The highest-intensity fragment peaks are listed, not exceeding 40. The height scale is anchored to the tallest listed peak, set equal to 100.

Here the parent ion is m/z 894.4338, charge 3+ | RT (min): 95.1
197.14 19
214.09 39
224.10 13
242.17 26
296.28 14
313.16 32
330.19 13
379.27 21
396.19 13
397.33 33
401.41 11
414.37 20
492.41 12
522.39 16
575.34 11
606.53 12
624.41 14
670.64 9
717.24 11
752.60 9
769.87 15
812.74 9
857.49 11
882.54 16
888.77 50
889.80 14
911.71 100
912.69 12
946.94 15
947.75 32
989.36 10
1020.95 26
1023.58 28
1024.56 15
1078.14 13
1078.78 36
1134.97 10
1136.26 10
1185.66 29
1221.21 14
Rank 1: QLATLDFAPTFQMGHPAAFDFAER (probable)
Calculated mass: 2680.2744 Da | Mass error: +1.9 ppm | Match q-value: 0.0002 | Measured neutral mass: 2680.280 Da | Order not fixed by the main ion series: Q1-L2, P9-T10, F11-H15, P16-D20, F21-R24
Interpreted peaks: {"522.39": "y4+", "1023.58": "y9+", "812.74": "y14++", "911.71": "y16++ +PT", "946.94": "y17++ +A", "1020.95": "y18++ +F", "1078.14": "y19++ +D", "1134.97": "y20++ +L", "242.17": "b2+ +QL", "313.16": "b3+ +A", "414.37": "b4+ +T", "224.10": "b2-H2O+", "296.28": "b3-NH3+", "396.19": "b4-H2O+", "397.33": "b4-NH3+", "624.41": "b6-H2O+", "752.60": "b14-H2O++", "214.09": "a2+", "888.77": "precursor-H2O+++", "1024.56": "y9+ isotope"}

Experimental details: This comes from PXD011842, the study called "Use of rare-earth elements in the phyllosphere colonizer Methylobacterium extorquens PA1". Biological source: Methylorubrum extorquens PA1. Experimental condition: strain: PA1; material: bacterial cells. Proteins were cut into peptides with trypsin. MS2 spectra: HCD, acquired on Orbitrap Fusion. MS2 resolution: low (0.5 m/z tolerance).